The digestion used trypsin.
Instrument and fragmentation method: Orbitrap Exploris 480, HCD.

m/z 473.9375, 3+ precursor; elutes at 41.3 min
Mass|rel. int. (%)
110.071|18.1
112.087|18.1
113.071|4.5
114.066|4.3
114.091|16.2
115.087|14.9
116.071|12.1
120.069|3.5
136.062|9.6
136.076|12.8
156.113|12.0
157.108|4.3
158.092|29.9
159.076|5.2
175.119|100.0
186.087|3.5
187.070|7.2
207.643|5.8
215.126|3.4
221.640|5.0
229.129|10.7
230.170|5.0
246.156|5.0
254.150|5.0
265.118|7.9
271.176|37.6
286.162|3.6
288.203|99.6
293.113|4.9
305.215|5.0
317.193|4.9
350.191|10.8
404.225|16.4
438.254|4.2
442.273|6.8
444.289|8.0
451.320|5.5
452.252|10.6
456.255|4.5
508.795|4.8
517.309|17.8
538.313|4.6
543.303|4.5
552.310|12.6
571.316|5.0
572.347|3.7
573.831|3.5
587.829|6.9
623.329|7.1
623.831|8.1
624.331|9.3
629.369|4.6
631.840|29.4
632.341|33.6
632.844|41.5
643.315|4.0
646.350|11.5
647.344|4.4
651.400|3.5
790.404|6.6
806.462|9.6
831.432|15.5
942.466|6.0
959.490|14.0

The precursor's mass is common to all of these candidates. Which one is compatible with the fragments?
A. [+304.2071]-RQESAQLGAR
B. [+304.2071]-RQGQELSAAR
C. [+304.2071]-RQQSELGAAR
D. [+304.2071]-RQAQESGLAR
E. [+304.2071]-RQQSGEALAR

B, that is, [+304.2071]-RQGQELSAAR.

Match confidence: 0.99
Assignments: imm. R-NH3 (112.087), y1-H2O (157.108), y1-NH3 (158.092), y1 (175.119), y2-NH3 (229.129), y2 (246.156), whole tag (305.215), y3 (317.193), y4 (404.225), b5^2 (452.252), b6^2 (508.795), y5 (517.309), b7-H2O^2 (543.303), b7^2 (552.310), b2-NH3 (572.347), b8^2 (587.829), b3-NH3 (629.369), y6 (646.350), y8 (831.432), y9-NH3 (942.466), y9 (959.490)